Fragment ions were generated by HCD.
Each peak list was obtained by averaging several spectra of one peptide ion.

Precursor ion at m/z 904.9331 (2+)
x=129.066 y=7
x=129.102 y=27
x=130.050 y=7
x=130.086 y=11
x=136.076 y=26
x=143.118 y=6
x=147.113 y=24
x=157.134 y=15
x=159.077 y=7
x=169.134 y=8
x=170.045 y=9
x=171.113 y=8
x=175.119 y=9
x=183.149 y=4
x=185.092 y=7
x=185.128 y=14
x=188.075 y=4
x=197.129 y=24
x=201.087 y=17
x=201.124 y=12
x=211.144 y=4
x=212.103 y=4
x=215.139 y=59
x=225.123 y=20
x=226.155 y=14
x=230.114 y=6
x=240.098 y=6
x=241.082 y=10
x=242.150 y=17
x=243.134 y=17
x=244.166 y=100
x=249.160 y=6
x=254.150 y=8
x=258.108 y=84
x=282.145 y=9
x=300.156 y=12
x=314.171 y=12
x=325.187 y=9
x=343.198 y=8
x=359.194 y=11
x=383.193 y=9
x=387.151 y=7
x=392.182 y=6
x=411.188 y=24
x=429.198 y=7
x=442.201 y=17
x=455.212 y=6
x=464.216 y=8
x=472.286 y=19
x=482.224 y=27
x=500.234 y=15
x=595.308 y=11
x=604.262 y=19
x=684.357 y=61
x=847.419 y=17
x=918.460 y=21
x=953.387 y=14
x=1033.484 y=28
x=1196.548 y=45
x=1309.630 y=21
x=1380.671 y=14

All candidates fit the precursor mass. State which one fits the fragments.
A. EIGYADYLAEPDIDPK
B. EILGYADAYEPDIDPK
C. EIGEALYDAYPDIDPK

Result: C, EIGEALYDAYPDIDPK.

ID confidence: good, 90%
Could also be: EIGEALYDAYPDLDPK - speculative, 10%
Assigned peaks, assuming the first: 129.102 y1-H2O, 130.086 y1-NH3, 136.076 immonium Y, 143.118 internal IG-CO, 147.113 y1, 157.134 internal AL-CO, 171.113 internal IG, 185.128 internal AL, 201.087 internal EA, 215.139 a2, 225.123 b2-H2O, 226.155 y2-H2O, 240.098 internal GEA-H2O, 243.134 b2, 244.166 y2, 258.108 internal GEA, 282.145 b3-H2O, 300.156 b3, 314.171 internal EAL, 359.194 y3, 392.182 internal LYD, 411.188 b4-H2O, 429.198 b4, 482.224 b5-H2O, 500.234 b5, 595.308 b6-H2O, 684.357 y6, 847.419 y7, 918.460 y8, 1033.484 y9, 1196.548 y10, 1309.630 y11, 1380.671 y12